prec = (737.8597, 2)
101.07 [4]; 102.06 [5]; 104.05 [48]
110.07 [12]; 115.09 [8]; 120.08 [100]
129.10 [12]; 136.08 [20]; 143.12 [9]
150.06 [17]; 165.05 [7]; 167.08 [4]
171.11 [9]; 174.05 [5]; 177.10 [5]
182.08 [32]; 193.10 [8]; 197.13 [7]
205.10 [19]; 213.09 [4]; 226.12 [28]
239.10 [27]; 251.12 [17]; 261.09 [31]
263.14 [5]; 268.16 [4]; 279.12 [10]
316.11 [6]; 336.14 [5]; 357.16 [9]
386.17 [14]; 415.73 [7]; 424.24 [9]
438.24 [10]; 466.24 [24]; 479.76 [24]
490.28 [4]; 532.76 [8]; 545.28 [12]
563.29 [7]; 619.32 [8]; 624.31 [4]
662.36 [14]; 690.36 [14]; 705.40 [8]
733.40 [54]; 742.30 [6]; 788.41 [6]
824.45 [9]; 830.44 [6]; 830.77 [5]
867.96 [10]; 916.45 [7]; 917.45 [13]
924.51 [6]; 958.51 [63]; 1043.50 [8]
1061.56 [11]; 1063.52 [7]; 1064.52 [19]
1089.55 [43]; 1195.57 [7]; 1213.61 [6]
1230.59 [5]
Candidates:
1. GLSAHPVAPQMFGY: 99%
PTMs: none
Calculated monoisotopic mass: 1473.7075 Da
Precursor mass error: -1.8 ppm
Cleavages seen: 10 of 13
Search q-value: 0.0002
Protein match: Sterol carrier protein 2 (SCP2, P22307)
Location: 152-165
Peak assignments:
101.07 [4] Q immonium; 102.06 [5] ?; 104.05 [48] M immonium
110.07 [12] H immonium; 115.09 [8] ?; 120.08 [100] F immonium
129.10 [12] ?; 136.08 [20] Y immonium; 143.12 [9] a2
150.06 [17] ?; 165.05 [7] ?; 167.08 [4] ?
171.11 [9] b2; 174.05 [5] ?; 177.10 [5] int. FG-CO
182.08 [32] y1; 193.10 [8] ?; 197.13 [7] int. PV
205.10 [19] int. FG; 213.09 [4] ?; 226.12 [28] int. PQ
239.10 [27] y2; 251.12 [17] int. MF-CO; 261.09 [31] ?
263.14 [5] ?; 268.16 [4] int. PVA; 279.12 [10] int. MF
316.11 [6] ?; 336.14 [5] int. MFG; 357.16 [9] int. PQM
386.17 [14] y3; 415.73 [7] b9++; 424.24 [9] ?
438.24 [10] a5; 466.24 [24] b5; 479.76 [24] b10++
490.28 [4] ?; 532.76 [8] ?; 545.28 [12] b11++
563.29 [7] b6; 619.32 [8] ?; 624.31 [4] int. PVAPQM
662.36 [14] b7; 690.36 [14] ?; 705.40 [8] a8
733.40 [54] b8; 742.30 [6] ?; 788.41 [6] ?
824.45 [9] ?; 830.44 [6] b9; 830.77 [5] ?
867.96 [10] ?; 916.45 [7] ?; 917.45 [13] ?
924.51 [6] ?; 958.51 [63] b10; 1043.50 [8] ?
1061.56 [11] a11; 1063.52 [7] ?; 1064.52 [19] ?
1089.55 [43] b11; 1195.57 [7] ?; 1213.61 [6] ?
1230.59 [5] ?

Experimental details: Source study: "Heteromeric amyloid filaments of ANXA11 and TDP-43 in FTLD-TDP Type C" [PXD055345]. Sample from Homo sapiens. Digest: chymotrypsin. The instrument was Q Exactive Plus, and the fragmentation method was HCD.